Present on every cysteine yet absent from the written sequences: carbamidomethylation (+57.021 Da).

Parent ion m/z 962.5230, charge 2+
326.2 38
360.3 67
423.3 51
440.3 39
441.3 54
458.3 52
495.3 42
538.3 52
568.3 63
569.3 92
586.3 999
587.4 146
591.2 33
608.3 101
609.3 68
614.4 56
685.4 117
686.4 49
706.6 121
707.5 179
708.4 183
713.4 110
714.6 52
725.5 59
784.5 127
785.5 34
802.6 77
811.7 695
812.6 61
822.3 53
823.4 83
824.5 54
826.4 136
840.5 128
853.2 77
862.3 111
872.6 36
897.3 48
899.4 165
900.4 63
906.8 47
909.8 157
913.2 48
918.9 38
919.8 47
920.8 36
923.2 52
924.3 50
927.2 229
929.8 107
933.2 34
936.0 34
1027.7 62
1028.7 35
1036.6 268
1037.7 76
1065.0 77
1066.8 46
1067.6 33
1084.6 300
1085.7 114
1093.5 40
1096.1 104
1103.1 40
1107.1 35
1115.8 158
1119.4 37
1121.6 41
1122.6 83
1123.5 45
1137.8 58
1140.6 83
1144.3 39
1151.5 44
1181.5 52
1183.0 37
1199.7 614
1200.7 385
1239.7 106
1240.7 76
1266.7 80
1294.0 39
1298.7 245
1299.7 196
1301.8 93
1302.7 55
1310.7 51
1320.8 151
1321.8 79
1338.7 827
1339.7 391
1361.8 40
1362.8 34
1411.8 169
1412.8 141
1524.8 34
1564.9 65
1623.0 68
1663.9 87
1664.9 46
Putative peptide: SNTPILVDGKDVVPEVNK - high, 99%
Modifications: none; Formula: C84H142N22O29; Calculated mass: 1923.0313 Da; Mass error: +0.1 ppm; Explained intensity: 67%; Bond coverage: 14 of 17; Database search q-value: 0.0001; Measured neutral mass: 1923.031 Da
Peak identities: y3 360.3, b5-H2O 495.3, y5-H2O 568.3, y5-NH3 569.3, y5 586.3, y5 isotope 587.4, b6-H2O 608.3, y6 685.4, y6 isotope 686.4, y13++ 706.6, b7-H2O 707.5, b7-NH3 708.4, b7 725.5, y7 784.5, y7 isotope 785.5, y15++ 811.7, b8-NH3 823.4, b8-NH3 isotope 824.5, b8 840.5, y16++ 862.3, y8 899.4, y8 isotope 900.4, y9 1027.7, y9 isotope 1028.7, y10 1084.6, y10 isotope 1085.7, b11-H2O 1122.6, b11 1140.6, y11 1199.7, y11 isotope 1200.7, b12 1239.7, b12 isotope 1240.7, y12 1298.7, y12 isotope 1299.7, b13 1338.7, b13 isotope 1339.7, y13 1411.8, y13 isotope 1412.8, y14 1524.8, b15 1564.9, b16 1663.9, b16 isotope 1664.9

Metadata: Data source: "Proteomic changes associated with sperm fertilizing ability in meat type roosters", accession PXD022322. Sample origin: Gallus gallus. Sample details: material: spermatozoa. Digested with trypsin. The mass spectrometer used for acquisition was LTQ Orbitrap Velos. The fragment scans are low resolution (about ±0.5 m/z).